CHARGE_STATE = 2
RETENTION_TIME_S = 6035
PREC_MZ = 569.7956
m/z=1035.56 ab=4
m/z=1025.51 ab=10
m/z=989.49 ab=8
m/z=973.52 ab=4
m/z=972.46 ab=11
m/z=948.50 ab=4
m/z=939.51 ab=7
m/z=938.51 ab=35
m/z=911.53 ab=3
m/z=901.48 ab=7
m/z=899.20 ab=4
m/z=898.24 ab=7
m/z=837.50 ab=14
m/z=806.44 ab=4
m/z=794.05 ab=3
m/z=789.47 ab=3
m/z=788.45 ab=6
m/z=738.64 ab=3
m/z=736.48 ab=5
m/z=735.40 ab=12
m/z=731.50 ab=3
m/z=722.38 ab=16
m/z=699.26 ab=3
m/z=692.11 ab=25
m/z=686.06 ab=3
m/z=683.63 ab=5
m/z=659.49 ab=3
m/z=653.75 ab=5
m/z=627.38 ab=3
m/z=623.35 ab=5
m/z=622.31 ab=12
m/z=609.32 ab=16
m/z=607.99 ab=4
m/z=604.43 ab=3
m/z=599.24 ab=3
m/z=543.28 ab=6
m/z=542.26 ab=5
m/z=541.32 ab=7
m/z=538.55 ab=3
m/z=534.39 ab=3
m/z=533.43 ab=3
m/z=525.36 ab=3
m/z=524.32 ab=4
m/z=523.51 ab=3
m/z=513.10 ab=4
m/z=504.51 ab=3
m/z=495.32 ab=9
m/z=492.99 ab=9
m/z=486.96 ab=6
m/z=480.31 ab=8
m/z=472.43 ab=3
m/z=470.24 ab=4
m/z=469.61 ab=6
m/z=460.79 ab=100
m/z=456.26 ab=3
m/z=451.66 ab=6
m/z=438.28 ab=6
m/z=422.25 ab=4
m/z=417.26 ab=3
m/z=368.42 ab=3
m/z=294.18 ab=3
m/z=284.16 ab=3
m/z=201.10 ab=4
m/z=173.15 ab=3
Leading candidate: LSTDLEWFK
Probability correct: 99%
Formula: C54H79N11O16
Theoretical neutral mass: 1137.5706 Da
Matched intensity: 46%
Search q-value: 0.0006
Precursor neutral mass: 1137.577 Da
Residues the ladder does not order: F8-K9
Fragment ions: 173.15 -> a2, 201.10 -> b2, 284.16 -> b3-H2O, 294.18 -> y2, 417.26 -> b4, 460.79 -> y7-H2O 2+, 480.31 -> y3, 609.32 -> y4, 659.49 -> b6, 722.38 -> y5, 837.50 -> y6, 938.51 -> y7, 939.51 -> y7 M+1, 1025.51 -> y8

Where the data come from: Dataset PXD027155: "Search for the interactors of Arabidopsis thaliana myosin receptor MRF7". Derived from Arabidopsis thaliana. Sample conditions: strain: Col-0; material: whole seedlings; genotype: overexpression of GFP-ΔMRF7 (lacking DUF593); treatment: GFP-Trap pull-down; time: 2 weeks; medium: half-strength MS agar; extract: GFP-Trap co-immunoprecipitate, in-gel trypsin digest. Digestion of the proteins employed trypsin. The mass spectrometer used was LTQ Orbitrap Velos, with CID as the fragmentation method. MS2 resolution: low (0.5 m/z tolerance).